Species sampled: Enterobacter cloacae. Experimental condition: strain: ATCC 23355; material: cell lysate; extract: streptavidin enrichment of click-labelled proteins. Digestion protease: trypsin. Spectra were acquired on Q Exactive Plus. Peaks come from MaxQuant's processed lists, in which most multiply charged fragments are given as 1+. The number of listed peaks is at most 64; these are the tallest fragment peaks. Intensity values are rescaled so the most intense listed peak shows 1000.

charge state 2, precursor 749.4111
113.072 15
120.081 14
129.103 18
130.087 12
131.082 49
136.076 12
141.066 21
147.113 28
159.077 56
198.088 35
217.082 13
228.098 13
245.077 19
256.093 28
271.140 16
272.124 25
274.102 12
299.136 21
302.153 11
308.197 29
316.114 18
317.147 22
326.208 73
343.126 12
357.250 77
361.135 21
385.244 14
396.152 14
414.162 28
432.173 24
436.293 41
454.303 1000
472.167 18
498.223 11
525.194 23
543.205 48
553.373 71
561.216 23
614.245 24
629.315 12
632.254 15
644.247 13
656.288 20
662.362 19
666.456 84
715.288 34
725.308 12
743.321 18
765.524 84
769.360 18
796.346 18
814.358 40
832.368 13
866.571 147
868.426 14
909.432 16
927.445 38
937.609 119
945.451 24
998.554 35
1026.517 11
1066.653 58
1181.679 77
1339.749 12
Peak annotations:
y_1 +K: 147.113
y_3 +PI: 357.250
y_4 +P: 454.303
y_5 +V: 553.373
y_6 +L: 666.456
y_7 +V: 765.524
y_8 +T: 866.571
y_9 +A: 937.609
y_10 +E: 1066.653
y_11 +D: 1181.679
y_13 +GT: 1339.749
b_2 +AS: 159.077
b_4 +GT: 317.147
b_5 +D: 432.173
b_6 +E: 561.216
b_7 +A: 632.254
b_9 +TV: 832.368
b_10 +L: 945.451
y_1-H2O: 129.103
y_1-NH3: 130.087
y_4-H2O: 436.293
b_2-H2O: 141.066
b_3-H2O: 198.088
b_4-H2O: 299.136
b_5-H2O: 414.162
b_6-H2O: 543.205
b_7-H2O: 614.245
b_8-H2O: 715.288
b_9-H2O: 814.358
b_10-H2O: 927.445
b_11-H2O: 1026.517
a_2: 131.082
internal TD: 217.082
internal DE: 245.077
internal GTD-H2O: 256.093
internal GTD: 274.102
internal PPI: 308.197
internal DEA: 316.114
internal SGTD: 361.135
internal ATVL: 385.244
Call: ASGTDEATVLVPPIK, 99%
PTMs: none | Monoisotopic mass: 1496.8086 Da | Error: -0.7 ppm | Explained intensity: 85% | Bonds covered: 11 of 14 | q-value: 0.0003 | Observed mass: 1496.808 Da | Order not shown by the fragments: A1-S2, G3-T4, P13-I14